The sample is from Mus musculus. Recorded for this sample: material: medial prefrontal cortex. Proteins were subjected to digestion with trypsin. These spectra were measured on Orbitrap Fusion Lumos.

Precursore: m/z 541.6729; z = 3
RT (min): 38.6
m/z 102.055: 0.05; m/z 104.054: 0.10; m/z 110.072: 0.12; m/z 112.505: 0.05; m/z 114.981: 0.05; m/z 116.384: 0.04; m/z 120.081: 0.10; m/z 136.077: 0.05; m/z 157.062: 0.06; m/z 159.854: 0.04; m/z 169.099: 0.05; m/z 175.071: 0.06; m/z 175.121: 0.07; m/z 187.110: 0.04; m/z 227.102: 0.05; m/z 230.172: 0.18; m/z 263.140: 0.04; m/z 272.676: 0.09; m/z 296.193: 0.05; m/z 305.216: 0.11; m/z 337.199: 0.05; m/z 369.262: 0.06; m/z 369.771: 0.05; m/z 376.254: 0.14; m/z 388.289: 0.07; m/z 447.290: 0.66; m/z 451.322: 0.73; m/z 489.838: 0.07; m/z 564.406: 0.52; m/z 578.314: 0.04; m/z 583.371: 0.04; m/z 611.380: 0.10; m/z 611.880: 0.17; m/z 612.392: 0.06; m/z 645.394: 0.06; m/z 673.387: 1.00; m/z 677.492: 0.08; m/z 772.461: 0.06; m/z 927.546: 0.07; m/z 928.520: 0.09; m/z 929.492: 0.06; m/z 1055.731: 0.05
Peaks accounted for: 451.322: y1 +K[TMTpro] | 564.406: y2 +I | 677.492: y3 +I | 376.254: b1 +[TMTpro]-A | 447.290: b2 +A | 673.387: b4 +PE | 772.461: b5 +V | 928.520: b7-18 | 645.394: a4 | 157.062: internal-SS-18 | 169.099: internal-AP | 175.071: internal-SS | 187.110: internal-VS | 227.102: internal-PE | 102.055: Imm-E | 305.216: intact tag
Likeliest peptide: [TMTpro]-AAPEVSSIIK[TMTpro] [confident, 99%]
Formula: C61[13C]14H129N13[15N]4O21 | Calculated monoisotopic mass: 1621.9900 Da | Precursor mass error: +4.2 ppm | Intensity explained: 67% | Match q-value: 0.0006 | Order not shown by the fragments: P3-E4